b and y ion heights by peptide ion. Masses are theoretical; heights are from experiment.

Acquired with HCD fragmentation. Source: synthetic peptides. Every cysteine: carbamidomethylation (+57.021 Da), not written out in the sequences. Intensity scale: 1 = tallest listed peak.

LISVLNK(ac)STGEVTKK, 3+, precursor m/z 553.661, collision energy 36
849.468(1.000) y8+
147.113(0.775) y1+
1133.616(0.550) y10+
623.854(0.525) y11++
227.175(0.500) b2+
567.312(0.500) y10++
762.436(0.475) y7+
1019.573(0.450) y9+
716.904(0.425) y13++
661.388(0.400) y6+
376.255(0.350) y3+
1246.700(0.350) y11+
275.208(0.250) y2+
510.290(0.100) y9++
475.324(0.075) y4+

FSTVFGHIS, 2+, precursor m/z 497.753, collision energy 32
560.283(1.000) y5+
207.111(0.910) y4++
413.214(0.480) y4+
356.193(0.390) y3+
760.399(0.390) y7+
659.351(0.340) y6+
235.108(0.320) b2+
847.431(0.290) y8+
110.071(0.280) immonium H
330.179(0.090) y6++
219.134(0.070) y2+
106.050(0.050) y1+
336.155(0.050) b3+
776.373(0.030) b7+
280.645(0.020) y5++
435.224(0.020) b4+

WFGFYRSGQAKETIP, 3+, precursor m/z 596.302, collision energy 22
727.375(1.000) y13++
836.418(0.620) b14++
116.071(0.560) y1+
334.155(0.250) b2+
800.910(0.240) y14++
779.875(0.060) b13++
625.330(0.050) y11++
698.865(0.050) y12++
729.352(0.050) b12++
1001.463(0.050) b8+
229.155(0.030) y2+
391.176(0.020) b3+

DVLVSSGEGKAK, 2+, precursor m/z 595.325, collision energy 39
215.103(1.000) b2+
763.394(0.880) y8+
328.187(0.490) b3+
862.463(0.390) y9+
676.362(0.210) y7+
403.266(0.200) y4+
589.330(0.150) y6+
975.547(0.140) y10+
218.150(0.070) y2+
346.245(0.060) y3+
532.309(0.040) y5+
147.113(0.030) y1+
382.201(0.030) y8++
427.255(0.030) b4+
431.735(0.020) y9++
488.277(0.020) y10++
658.341(0.010) b7+

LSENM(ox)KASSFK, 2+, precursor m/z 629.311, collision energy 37
539.282(1.000) y5+
468.245(0.850) y4+
147.113(0.770) y1+
294.181(0.420) y2+
381.213(0.390) y3+
928.456(0.370) y8+
201.123(0.270) b2+
1144.530(0.200) y10+
1057.498(0.150) y9+
464.731(0.140) y8++
330.166(0.110) b3+
572.769(0.110) y10++
407.710(0.070) y7++
667.377(0.070) y6+
719.339(0.050) b6+

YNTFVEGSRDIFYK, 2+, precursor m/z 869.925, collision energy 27
1429.675(1.000) b12+
310.176(0.909) y2+
1114.553(0.870) y9+
731.372(0.753) y12++
1213.621(0.688) y10+
985.510(0.649) y8+
1169.522(0.597) b10+
278.114(0.545) b2+
457.245(0.506) y3+
147.113(0.493) y1+
570.329(0.480) y4+
1282.606(0.480) b11+
1592.738(0.442) b13+
379.161(0.428) b3+
788.394(0.390) y13++
1360.690(0.364) y11+
1461.737(0.286) y12+
680.848(0.195) y11++
526.230(0.143) b4+
715.341(0.143) b12++
625.298(0.104) b5+
641.807(0.104) b11++
1054.495(0.104) b9+
585.265(0.091) b10++
928.489(0.091) y7+
841.457(0.078) y6+
754.341(0.065) b6+
796.873(0.065) b13++

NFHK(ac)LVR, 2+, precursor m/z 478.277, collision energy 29
347.722(1.000) y5++
694.436(0.700) y5+
557.377(0.550) y4+
421.256(0.290) y6++
175.119(0.190) y1+
387.271(0.190) y3+
399.178(0.110) b3+
274.187(0.070) y2+
262.119(0.050) b2+
569.283(0.050) b4+
682.367(0.050) b5+
781.436(0.030) b6+
841.504(0.030) y6+

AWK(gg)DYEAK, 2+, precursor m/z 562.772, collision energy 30
867.421(1.000) y6+
527.254(0.440) y7++
625.283(0.420) y5+
258.124(0.340) b2+
218.150(0.320) y2+
510.256(0.200) y4+
147.113(0.180) y1+
500.262(0.150) b3+
434.214(0.080) y6++
347.193(0.060) y3+
907.394(0.060) b6+
615.289(0.030) b4+
778.352(0.030) b5+
1053.500(0.030) y7+

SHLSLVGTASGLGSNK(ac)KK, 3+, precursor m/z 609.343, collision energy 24
801.465(1.000) y16++
744.923(0.560) y15++
225.098(0.380) b2+
338.182(0.220) b3+
703.410(0.170) y6+
595.330(0.160) y12++
644.865(0.150) y13++
701.407(0.100) y14++
960.547(0.090) y9+
637.367(0.070) b6+
873.515(0.070) y8+
480.777(0.060) y9++
425.214(0.050) b4+
1010.527(0.050) b11+
816.494(0.040) y7+
147.113(0.030) y1+
437.261(0.030) y8++
538.298(0.030) b5+
795.436(0.030) b8+
352.208(0.020) y6++
398.222(0.020) b8++
408.751(0.020) y7++
516.296(0.020) y10++
566.820(0.020) y11++
646.388(0.020) y5+
1031.584(0.020) y10+
477.256(0.010) b10++
694.388(0.010) b7+
866.473(0.010) b9+

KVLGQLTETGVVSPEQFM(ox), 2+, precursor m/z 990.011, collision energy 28
667.276(1.000) y5+
313.122(0.620) y2+
754.308(0.610) y6+
1225.715(0.550) b12+
1312.747(0.410) b13+
1126.647(0.310) b11+
166.053(0.210) y1+
441.180(0.160) y3+
869.509(0.130) b8+
639.419(0.120) b6+
907.488(0.110) b17++
970.557(0.110) b9+
853.376(0.100) y7+
1027.578(0.080) b10+
740.466(0.070) b7+
341.255(0.040) b3+
526.335(0.040) b5+
833.954(0.040) b16++
1009.466(0.040) y9+
1110.514(0.030) y10+
1538.842(0.030) b15+
570.223(0.020) y4+
613.361(0.020) b12++
656.877(0.020) b13++
769.925(0.020) b15++
1666.901(0.020) b16+
563.827(0.010) b11++
1340.604(0.010) y12+

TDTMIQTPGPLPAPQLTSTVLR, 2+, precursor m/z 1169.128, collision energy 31
1546.895(1.000) y15+
1182.684(0.550) y11+
773.951(0.300) y15++
1014.594(0.270) y9+
318.130(0.240) b3+
449.170(0.200) b4+
562.254(0.130) b5+
1647.943(0.130) y16+
824.475(0.120) y16++
1392.821(0.110) y13+
1449.842(0.110) y14+
791.360(0.090) b7+
1776.001(0.070) y17+
175.119(0.060) y1+
676.399(0.060) y6+
690.313(0.050) b6+
217.082(0.040) b2+
288.203(0.040) y2+
591.846(0.040) y11++
1085.631(0.030) y10+
696.914(0.020) y13++
725.425(0.020) y14++
789.483(0.020) y7+
1295.768(0.020) y12+
387.271(0.010) y3+
488.319(0.010) y4+
1155.571(0.010) b11+